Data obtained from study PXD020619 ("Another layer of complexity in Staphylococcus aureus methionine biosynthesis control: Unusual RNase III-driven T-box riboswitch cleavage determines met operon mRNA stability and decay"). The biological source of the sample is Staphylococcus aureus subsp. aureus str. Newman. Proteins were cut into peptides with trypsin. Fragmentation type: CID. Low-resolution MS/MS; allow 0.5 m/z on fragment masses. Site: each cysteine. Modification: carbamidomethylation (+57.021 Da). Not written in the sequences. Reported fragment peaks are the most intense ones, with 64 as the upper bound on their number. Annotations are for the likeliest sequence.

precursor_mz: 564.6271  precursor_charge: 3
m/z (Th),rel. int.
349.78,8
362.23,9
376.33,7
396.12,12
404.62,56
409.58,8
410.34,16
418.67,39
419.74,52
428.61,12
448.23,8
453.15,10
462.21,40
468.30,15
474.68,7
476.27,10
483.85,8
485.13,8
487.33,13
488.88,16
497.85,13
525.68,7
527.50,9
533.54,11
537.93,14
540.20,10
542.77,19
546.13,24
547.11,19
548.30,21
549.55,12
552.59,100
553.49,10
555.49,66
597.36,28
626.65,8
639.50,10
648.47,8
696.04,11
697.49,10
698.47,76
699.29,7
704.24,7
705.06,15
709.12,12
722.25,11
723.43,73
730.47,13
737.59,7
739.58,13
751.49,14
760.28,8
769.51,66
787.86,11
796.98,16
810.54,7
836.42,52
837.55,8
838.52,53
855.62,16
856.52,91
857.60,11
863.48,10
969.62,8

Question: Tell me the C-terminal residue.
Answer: The residue is lysine (K).

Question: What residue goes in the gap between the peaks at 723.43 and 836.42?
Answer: The residue mass of leucine or isoleucine (L/I) is 113.08, which matches the gap of 112.99.

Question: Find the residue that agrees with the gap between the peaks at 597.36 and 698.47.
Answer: They sit 101.11 apart, and that matches threonine (T) (residue mass 101.05).

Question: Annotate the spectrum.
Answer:
y6++ 349.78
b6++ 362.23
y7-H2O++ 376.33
b7++ 418.67
b8++ 462.21
y4 468.30
b9++ 497.85
b10++ 548.30
y10++ 549.55
y5 597.36
b12-H2O++ 639.50
b12++ 648.47
b13-H2O++ 696.04
y6 698.47
y6 isotope 699.29
b13++ 705.06
b6 723.43
y13++ 739.58
y7 or b14++ 769.51
y14++ 796.98
b7 836.42
b7 isotope 837.55
y8 856.52
y8 isotope 857.60
y9 969.62

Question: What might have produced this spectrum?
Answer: VDK[Label:13C(6)15N(2)]EDQISATEAIEK[Label:13C(6)15N(2)]
P(correct): 0.99

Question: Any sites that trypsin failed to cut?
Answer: Zero missed sites.

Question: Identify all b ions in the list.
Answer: b6, b7, b8, b9, b10, b12 and b13.